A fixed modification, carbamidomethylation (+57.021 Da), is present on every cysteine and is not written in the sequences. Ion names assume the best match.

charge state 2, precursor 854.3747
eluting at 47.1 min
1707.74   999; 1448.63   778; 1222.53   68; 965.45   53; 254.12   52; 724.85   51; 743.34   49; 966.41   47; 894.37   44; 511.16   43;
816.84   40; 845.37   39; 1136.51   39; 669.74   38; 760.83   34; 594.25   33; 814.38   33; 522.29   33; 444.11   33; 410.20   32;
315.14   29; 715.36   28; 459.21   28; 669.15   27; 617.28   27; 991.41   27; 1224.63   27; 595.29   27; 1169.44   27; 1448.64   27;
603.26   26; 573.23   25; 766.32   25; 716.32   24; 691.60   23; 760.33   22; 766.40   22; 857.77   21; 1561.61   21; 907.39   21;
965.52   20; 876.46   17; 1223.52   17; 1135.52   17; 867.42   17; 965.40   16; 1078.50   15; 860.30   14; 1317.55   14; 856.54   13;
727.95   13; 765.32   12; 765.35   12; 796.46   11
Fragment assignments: 1707.74 is prec | 1448.63 is y12 | 1222.53 is y10 | 743.34 is b8 | 894.37 is y6 | 845.37 is prec-H2O²⁺ | 760.83 is y13²⁺ iso1 | 814.38 is b9 | 522.29 is y4 | 444.11 is int(AEY[Phospho]) | 603.26 is y10-NH3²⁺ | 573.23 is b6 | 716.32 is y12-NH3²⁺ | 760.33 is y13²⁺ | 1561.61 is b14 | 1135.52 is y9 | 965.40 is y7 | 1078.50 is y8 | 765.32 is y5
Shortlist:
- MGAPESGLAEY[Phospho]LFDK (prob. 99%)
Modifications: phosphorylation on Y11
Formula: C73H111N16O27PS
Calculated monoisotopic mass: 1706.7263 Da
Matched intensity: 70%
Source protein: Ferritin heavy chain (FTH1, P02794)
Position in protein: 159-173
Taxon: Homo sapiens
Precursor neutral mass: 1706.735 Da

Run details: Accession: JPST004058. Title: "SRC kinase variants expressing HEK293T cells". This one is from Homo sapiens. Recorded for this sample: strain: HEK293T; material: cell lysate; extract: TiO2 phosphopeptide enrichment. The proteins were cleaved with trypsin.